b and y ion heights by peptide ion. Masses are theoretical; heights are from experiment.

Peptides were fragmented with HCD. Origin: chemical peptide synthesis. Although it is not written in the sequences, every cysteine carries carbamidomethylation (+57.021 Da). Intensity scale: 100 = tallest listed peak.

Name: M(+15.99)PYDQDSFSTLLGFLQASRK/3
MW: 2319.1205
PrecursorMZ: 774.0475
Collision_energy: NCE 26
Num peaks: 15
245.095 25 b2
408.159 12 b3
453.761 12 y8(2+)
461.283 12 y4
510.303 25 y9(2+)
589.342 38 y5
702.426 25 y6
777.936 38 y14(2+)
835.449 50 y15(2+)
899.478 38 y16(2+)
906.516 100 y8
956.992 88 y17(2+)
1019.600 38 y9
1038.523 50 y18(2+)
1087.050 25 y19(2+)

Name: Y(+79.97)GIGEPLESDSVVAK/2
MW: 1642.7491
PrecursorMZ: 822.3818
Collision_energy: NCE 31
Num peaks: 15
147.113 3 y1
218.150 3 y2
301.058 9 b2
317.218 8 y3
414.142 13 b3
471.164 8 b4
503.319 7 y5
522.782 17 y10(2+)
600.207 3 b5
705.378 14 y7
834.420 13 y8
947.504 2 y9
1044.557 100 y10
1173.600 10 y11
1230.621 28 y12

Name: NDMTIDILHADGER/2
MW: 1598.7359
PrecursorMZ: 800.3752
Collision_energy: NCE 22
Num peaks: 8
361.183 33 y3
462.165 33 b4
547.247 33 y5
684.306 100 y6
685.840 100 y12(2+)
797.390 67 y7
1025.501 100 y9
1138.585 33 y10

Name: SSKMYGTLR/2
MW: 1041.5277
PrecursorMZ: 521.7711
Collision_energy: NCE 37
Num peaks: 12
175.071 5 b2
175.119 28 y1
288.203 3 y2
299.139 1 b5(2+)
434.207 11 b4
434.739 9 y7(2+)
446.272 29 y4
478.255 2 y8(2+)
609.336 89 y5
740.376 100 y6
868.471 13 y7
955.503 1 y8

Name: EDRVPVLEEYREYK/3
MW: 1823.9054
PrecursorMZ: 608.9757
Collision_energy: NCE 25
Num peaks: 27
147.113 13 y1
299.153 12 b5(2+)
310.176 54 y2
348.687 5 b6(2+)
379.695 11 y5(2+)
401.178 2 b3
405.229 5 b7(2+)
444.217 10 y6(2+)
469.751 7 b8(2+)
500.246 8 b4
508.738 8 y7(2+)
534.272 2 b9(2+)
565.280 10 y8(2+)
595.320 3 y4
597.299 2 b5
663.340 8 y10(2+)
693.854 7 b11(2+)
696.367 28 b6
712.875 2 y11(2+)
758.383 100 y5
809.452 10 b7
839.907 29 b13(2+)
887.426 12 y6
938.494 4 b8
1016.468 16 y7
1067.537 5 b9
1129.552 6 y8

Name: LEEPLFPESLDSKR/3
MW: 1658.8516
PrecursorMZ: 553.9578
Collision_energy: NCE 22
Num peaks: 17
175.119 1 y1
243.134 100 b2
353.198 3 y6(2+)
372.177 31 b3
390.246 2 y3
466.246 40 y8(2+)
505.273 2 y4
539.780 15 y9(2+)
582.313 2 b5
596.322 5 y10(2+)
644.848 85 y11(2+)
705.389 2 y6
709.370 49 y12(2+)
729.382 2 b6
773.891 12 y13(2+)
931.484 9 y8
1078.553 1 y9

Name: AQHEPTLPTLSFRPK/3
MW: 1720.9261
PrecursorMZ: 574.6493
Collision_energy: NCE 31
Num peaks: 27
147.113 3 y1
200.103 8 b2
244.166 4 y2
317.687 6 y5(2+)
332.656 4 b6(2+)
337.162 18 b3
374.229 6 y6(2+)
389.198 3 b7(2+)
400.267 5 y3
424.753 3 y7(2+)
437.725 4 b8(2+)
466.204 62 b4
473.279 88 y8(2+)
488.248 5 b9(2+)
529.821 8 y9(2+)
547.335 21 y4
563.257 2 b5
628.872 9 y11(2+)
634.367 100 y5
664.305 32 b6
747.451 62 y6
761.922 9 y13(2+)
777.389 57 b7
848.499 59 y7
945.552 76 y8
975.489 8 b9
1256.736 8 y11

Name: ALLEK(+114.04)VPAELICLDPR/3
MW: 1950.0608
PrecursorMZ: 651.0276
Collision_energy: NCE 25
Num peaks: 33
175.119 1 y1
185.128 26 b2
272.172 100 y2
298.213 8 b3
330.660 9 y5(2+)
387.199 16 y3
427.255 5 b4
443.744 3 y7(2+)
468.779 2 b8(2+)
500.283 13 y4
508.266 1 y8(2+)
533.301 9 b9(2+)
589.843 14 b10(2+)
592.311 19 y10(2+)
641.845 7 y11(2+)
646.385 4 b11(2+)
660.313 82 y5
669.393 8 b5
762.914 9 y12(2+)
768.461 31 b6
773.397 35 y6
827.435 14 y13(2+)
865.514 2 b7
883.977 29 y14(2+)
886.482 12 y7
936.551 3 b8
1015.524 5 y8
1065.594 19 b9
1086.561 2 y9
1178.678 23 b10
1183.614 30 y10
1282.682 3 y11
1291.762 6 b11

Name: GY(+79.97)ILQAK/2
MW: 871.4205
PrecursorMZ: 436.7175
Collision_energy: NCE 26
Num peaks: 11
147.113 12 y1
218.150 33 y2
301.058 100 b2
346.208 29 y3
414.142 53 b3
459.293 67 y4
527.227 11 b4
572.377 66 y5
655.285 3 b5
726.322 2 b6
815.406 2 y6

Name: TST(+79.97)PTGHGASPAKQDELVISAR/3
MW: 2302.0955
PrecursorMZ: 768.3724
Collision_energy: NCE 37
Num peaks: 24
175.119 27 y1
189.087 12 b2
246.156 5 y2
333.188 21 y3
370.101 8 b3
446.272 44 y4
545.341 58 y5
579.828 15 y10(2+)
658.425 48 y6
663.872 16 y12(2+)
707.388 8 y13(2+)
771.418 22 y15(2+)
787.467 56 y7
839.947 12 y16(2+)
868.458 22 y17(2+)
902.494 100 y8
918.982 8 y18(2+)
967.508 32 y19(2+)
1030.553 83 y9
1158.648 15 y10
1229.685 9 y11
1326.738 20 y12
1413.770 10 y13
1541.828 6 y15

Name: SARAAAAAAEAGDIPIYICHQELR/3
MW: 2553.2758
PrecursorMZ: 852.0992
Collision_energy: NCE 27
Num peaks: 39
175.119 7 y1
288.203 9 y2
335.685 5 b8(2+)
371.204 9 b9(2+)
417.246 2 y3
421.701 5 y6(2+)
435.725 28 b10(2+)
471.244 16 b11(2+)
478.243 5 y7(2+)
499.754 5 b12(2+)
528.289 5 b6
545.304 7 y4
557.268 28 b13(2+)
559.774 16 y8(2+)
599.326 7 b7
613.810 5 b14(2+)
616.316 2 y9(2+)
662.336 5 b15(2+)
664.843 100 y10(2+)
670.363 16 b8
682.363 7 y5
721.385 21 y11(2+)
741.400 19 b9
800.410 2 b17(2+)
807.409 2 y13(2+)
842.394 23 y6
842.927 5 y14(2+)
870.443 19 b10
941.480 5 b11
955.478 21 y7
998.501 5 b12
1113.528 93 b13
1118.541 23 y8
1120.560 5 y21(2+)
1134.047 7 b22(2+)
1226.612 49 b14
1231.625 9 y9
1328.678 95 y10
1436.749 5 b16

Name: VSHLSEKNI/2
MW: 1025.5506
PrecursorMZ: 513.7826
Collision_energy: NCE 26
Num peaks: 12
187.108 11 b2
246.145 47 y2
324.167 43 b3
420.732 100 y7(2+)
437.251 24 b4
448.235 51 b8(2+)
464.248 46 y8(2+)
590.314 42 y5
653.325 20 b6
703.398 38 y6
781.420 51 b7
840.457 20 y7

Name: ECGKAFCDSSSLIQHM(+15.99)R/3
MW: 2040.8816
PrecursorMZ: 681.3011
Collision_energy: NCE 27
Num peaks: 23
175.119 5 y1
230.110 2 y3(2+)
290.081 4 b2
322.154 5 y2
350.682 2 y5(2+)
407.224 4 y6(2+)
459.213 8 y3
494.256 2 y8(2+)
537.772 6 y9(2+)
546.234 2 b5
587.272 19 y4
675.300 100 y11(2+)
700.356 15 y5
748.835 4 y12(2+)
784.353 11 y13(2+)
813.440 3 y6
860.875 2 b15(2+)
876.911 14 y15(2+)
900.472 3 y7
934.392 2 b16(2+)
968.360 3 b8
987.504 2 y8
1342.540 3 b12